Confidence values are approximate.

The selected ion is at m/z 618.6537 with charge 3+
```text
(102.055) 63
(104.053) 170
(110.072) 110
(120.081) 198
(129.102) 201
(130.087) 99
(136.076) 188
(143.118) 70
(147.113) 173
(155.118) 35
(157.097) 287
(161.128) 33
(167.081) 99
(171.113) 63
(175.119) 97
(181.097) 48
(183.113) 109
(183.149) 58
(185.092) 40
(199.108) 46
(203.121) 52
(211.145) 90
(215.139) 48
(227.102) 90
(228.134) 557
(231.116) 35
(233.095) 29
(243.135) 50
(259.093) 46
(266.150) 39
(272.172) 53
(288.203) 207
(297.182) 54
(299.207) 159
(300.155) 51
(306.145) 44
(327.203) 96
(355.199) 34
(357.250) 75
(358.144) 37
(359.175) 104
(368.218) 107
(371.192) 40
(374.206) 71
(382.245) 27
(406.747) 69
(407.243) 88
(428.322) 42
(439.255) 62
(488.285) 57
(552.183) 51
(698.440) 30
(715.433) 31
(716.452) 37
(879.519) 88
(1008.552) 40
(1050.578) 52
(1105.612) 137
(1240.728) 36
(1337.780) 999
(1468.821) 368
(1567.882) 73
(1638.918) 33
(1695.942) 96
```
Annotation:
y(1)+ +K	147.11
y(3)+ +PL	357.25
y(6)+ +VLE	698.44
b(5)+	552.18
y(1)-H2O+	129.10
y(1)-NH3+	130.09
a(1)+	102.06
imm. M	104.05
imm. H	110.07
imm. F	120.08
Best match: EN[Ammonia-loss]GMHISKFEVLEPLK (35%) or none of these (65%)
Observed mass: 1852.939 Da

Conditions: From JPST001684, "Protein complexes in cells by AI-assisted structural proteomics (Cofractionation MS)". The sample originates from Bacillus subtilis subsp. subtilis str. 168. The sample: strain: 168. Proteins were subjected to digestion with trypsin. Spectra were acquired on Q Exactive.